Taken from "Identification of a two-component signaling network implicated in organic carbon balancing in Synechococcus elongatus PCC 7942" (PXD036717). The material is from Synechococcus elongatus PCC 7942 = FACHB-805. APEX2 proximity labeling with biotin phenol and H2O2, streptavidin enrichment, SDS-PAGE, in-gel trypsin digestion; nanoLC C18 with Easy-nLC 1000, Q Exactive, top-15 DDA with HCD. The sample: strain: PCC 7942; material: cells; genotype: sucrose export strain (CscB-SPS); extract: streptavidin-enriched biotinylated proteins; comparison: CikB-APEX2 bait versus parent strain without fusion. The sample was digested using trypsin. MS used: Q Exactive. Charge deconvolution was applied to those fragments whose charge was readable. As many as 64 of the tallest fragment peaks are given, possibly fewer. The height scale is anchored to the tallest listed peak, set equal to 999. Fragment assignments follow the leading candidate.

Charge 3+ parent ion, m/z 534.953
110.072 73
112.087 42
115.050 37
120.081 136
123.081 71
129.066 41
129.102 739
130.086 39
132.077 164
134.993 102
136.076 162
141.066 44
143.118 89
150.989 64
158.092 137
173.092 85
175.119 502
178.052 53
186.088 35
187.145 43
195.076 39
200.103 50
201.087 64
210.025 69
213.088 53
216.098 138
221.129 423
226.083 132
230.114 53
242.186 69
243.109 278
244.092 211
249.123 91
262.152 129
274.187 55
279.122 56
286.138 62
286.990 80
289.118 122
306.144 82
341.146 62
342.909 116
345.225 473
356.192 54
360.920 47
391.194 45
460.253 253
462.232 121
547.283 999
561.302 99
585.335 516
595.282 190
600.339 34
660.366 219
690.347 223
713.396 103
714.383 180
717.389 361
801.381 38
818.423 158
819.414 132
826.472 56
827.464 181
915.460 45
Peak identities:
- 175.119: y1 +R
- 274.187: y2 +V
- 345.225: y3 +A
- 460.253: y4 +D
- 547.283: y5 +S
- 660.366: y6 +L
- 717.389: y7 +G
- 242.186: b2 +LK
- 600.339: b5 +ETQ
- 158.092: y1-NH3
- 915.460: y9-NH3
- 286.138: DAV internal
- 112.087: immonium R-NH3
What it could be:
#1 LKETQANTGLSDAVR, 0.99
PTMs: none
Calculated monoisotopic mass: 1601.8373 Da
Protein match: Acetyl-coenzyme A carboxylase carboxyl transferase subunit beta (accD, Q54776)
Precursor neutral mass: 1601.837 Da